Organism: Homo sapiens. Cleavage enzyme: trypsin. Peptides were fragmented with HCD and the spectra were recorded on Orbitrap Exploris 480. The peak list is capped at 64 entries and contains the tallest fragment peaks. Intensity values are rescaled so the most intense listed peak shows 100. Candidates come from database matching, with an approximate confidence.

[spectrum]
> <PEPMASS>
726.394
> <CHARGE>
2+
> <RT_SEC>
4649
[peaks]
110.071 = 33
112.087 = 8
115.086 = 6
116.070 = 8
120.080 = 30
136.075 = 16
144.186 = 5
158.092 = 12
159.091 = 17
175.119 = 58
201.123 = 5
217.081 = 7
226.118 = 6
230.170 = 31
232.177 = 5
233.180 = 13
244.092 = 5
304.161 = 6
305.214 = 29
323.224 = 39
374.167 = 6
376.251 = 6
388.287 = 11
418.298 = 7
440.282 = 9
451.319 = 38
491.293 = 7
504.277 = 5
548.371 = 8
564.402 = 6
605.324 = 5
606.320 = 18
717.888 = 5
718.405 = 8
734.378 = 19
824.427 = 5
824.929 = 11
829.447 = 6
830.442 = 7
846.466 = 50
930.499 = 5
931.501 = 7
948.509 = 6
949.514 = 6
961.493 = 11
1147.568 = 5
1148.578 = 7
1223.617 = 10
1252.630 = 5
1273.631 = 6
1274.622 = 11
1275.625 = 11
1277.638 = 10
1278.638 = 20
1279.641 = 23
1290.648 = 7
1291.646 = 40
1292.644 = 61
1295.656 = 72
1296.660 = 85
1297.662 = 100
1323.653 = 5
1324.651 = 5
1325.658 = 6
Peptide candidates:
#1 [TMTpro]-WDQLTLSQ[Deamidated]R [99%]
Chemical formula: C58[13C]7H103N15[15N]2O20; Theoretical neutral mass: 1450.7741 Da; Matched intensity: 26%; Cleavages seen: 7 of 8; Protein match: Metalloproteinase inhibitor 3 (TIMP3, P35625); Precursor neutral mass: 1450.773 Da
Peak labels: 175.12: y1; 304.16: y2; 504.28: y4; 605.32: y5; 718.41: y6; 846.47: y7; 961.49: y8; 491.29: b1; 606.32: b2; 734.38: b3; 948.51: b5; 158.09: y1-17; 374.17: y3-17; 829.45: b4-18; 830.44: b4-17; 930.50: b5-18; 112.09: immonium R-17; 159.09: immonium W; 305.21: tag ion; 949.51: b5 isotope